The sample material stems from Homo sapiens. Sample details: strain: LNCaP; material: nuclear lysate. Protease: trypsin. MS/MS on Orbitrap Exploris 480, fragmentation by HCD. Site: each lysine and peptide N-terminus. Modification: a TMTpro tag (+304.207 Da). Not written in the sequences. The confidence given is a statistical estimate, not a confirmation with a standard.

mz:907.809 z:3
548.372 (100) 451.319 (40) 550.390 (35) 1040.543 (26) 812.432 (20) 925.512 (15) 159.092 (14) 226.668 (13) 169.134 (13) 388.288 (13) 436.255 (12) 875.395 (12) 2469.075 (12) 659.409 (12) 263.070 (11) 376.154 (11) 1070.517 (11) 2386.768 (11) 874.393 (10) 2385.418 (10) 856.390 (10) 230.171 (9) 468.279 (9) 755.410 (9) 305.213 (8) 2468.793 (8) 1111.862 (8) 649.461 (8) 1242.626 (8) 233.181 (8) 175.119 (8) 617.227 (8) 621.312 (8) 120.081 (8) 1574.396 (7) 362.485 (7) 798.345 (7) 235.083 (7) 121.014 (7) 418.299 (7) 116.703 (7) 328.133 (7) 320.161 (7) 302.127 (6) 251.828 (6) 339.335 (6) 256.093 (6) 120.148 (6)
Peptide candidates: {"MFTAGIDLM(+15.99)DMASDILQPK": "uncertain, 45%", "MFTAGIDLMDM(+15.99)ASDILQPK": "uncertain, 45%"}
From protein: Delta(3,5)-Delta(2,4)-dienoyl-CoA isomerase, mitochondrial (ECH1, Q13011)
Protein positions: 113-131
Protein's organism: Homo sapiens
Interpreted peaks (top candidate): 451.319 -> y1; 548.372 -> y2; 436.255 -> b1; 755.410 -> b4; 812.432 -> b5; 925.512 -> b6; 1040.543 -> b7; 659.409 -> y3-NH3; 320.161 -> FTA internal; 376.154 -> DLM(+15.99) internal; 120.081 -> imm(F); 305.213 -> cleaved tag